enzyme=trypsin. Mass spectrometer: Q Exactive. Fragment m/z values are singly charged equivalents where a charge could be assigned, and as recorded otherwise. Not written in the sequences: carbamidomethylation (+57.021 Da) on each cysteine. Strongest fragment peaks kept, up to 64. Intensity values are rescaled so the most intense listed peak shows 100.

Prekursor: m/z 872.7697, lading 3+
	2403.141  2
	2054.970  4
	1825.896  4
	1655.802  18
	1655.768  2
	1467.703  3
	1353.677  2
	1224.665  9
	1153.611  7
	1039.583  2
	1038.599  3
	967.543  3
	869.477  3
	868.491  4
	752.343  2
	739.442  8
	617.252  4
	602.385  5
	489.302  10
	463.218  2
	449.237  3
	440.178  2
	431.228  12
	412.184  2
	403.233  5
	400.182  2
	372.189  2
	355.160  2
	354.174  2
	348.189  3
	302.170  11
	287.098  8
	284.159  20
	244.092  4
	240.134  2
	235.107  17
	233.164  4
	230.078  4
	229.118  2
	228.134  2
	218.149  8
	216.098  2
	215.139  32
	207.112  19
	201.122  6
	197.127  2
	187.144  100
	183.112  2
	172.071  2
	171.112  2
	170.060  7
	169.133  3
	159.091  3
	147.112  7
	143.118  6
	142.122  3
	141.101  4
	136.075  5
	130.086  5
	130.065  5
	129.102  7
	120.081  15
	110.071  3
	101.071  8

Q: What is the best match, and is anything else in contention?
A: TISFIDNGIGMNEADAVEHLGTIAK (99%)

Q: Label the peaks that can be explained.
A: 147.112: y1 +K, 218.149: y2 +A, 489.302: y5 +GTI, 602.385: y6 +L, 739.442: y7 +H, 868.491: y8 +E, 967.543: y9 +V, 1038.599: y10 +A, 1153.611: y11 +D, 1224.665: y12 +A, 1655.802: y16, 1825.896: y18 +GI, 2054.970: y20 +DN, 215.139: b2 +TI, 302.170: b3 +S, 449.237: b4 +F, 129.102: y1-H2O, 130.086: y1-NH3, 201.122: y2-NH3, 197.127: b2-H2O, 284.159: b3-H2O, 431.228: b4-H2O, 187.144: a2, 143.118: GI-CO internal, 171.112: GI internal, 172.071: NG internal, 207.112: SF-CO internal, 216.098: NE-CO internal, 228.134: GIG internal, 229.118: ID internal, 230.078: DN internal, 235.107: SF internal, 244.092: NE internal, 287.098: DNG internal, 348.189: ISF internal, 400.182: IDNG internal, 463.218: SFID internal, 110.071: H immonium, 120.081: F immonium

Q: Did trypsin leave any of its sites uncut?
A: None.

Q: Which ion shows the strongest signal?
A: The identity of the m/z 187.144 peak is a2: the first 2 residues (TI), charge 1+, minus CO.